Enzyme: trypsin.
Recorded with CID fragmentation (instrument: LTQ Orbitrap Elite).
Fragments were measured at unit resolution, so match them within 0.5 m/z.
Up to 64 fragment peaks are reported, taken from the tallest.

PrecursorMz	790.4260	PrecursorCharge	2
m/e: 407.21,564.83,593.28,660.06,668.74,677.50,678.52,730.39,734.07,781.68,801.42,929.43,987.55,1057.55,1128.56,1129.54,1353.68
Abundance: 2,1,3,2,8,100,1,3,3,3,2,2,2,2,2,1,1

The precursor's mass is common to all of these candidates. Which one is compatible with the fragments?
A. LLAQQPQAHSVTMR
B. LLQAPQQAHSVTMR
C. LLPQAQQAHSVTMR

Candidate C.

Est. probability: 0.99
Fragment ions:
407.21 y3
593.28 y5
677.50 y12++
730.39 y6
734.07 y13++
781.68 p-H2O++
801.42 y7
929.43 y8
987.55 b9
1128.56 y10
1129.54 y10 M+1
1353.68 y12